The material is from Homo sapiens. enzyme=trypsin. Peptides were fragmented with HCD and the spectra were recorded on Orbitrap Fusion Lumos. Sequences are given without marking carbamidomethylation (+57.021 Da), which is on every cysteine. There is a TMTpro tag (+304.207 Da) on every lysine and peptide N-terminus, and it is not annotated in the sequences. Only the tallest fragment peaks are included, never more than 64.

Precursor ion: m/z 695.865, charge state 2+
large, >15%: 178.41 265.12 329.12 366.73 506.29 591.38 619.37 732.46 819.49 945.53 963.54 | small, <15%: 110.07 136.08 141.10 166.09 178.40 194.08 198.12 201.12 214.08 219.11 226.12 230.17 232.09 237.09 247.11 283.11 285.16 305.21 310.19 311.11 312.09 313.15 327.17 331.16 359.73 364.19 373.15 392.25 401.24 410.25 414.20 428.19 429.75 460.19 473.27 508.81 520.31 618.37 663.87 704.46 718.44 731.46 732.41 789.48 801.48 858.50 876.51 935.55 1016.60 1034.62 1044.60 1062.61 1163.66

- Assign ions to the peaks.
  y(2) = 329.12; y(3) = 428.19; b(1) = 392.25; b(2) = 506.29; b(3) = 619.37; b(4) = 732.46; b(5) = 819.49; b(6) = 876.51; b(7) = 963.54; b(8) = 1062.61; y(2)-CH4SO = 265.12; y(2)-H2O = 311.11; y(3)-CH4SO = 364.19; b(5)-H2O = 801.48; b(6)-H2O = 858.50; b(7)-H2O = 945.53; b(8)-H2O = 1044.60; a(3) = 591.38; a(4) = 704.46; a(7) = 935.55; a(8) = 1034.62; prec-CH4SO^2 = 663.87; int IS = 201.12; int SGS-H2O = 214.08; int SGS = 232.09; int VM[Oxidation] = 247.11; int SGSV = 331.16; Imm-Y = 136.08; intact tag = 305.21

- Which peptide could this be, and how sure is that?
  SNLISGSVM[Oxidation]Y
Reliability: confident
Other possibilities: none found

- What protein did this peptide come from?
  Prenylcysteine oxidase 1 (PCYOX1, Q9UHG3), residues 267 to 276.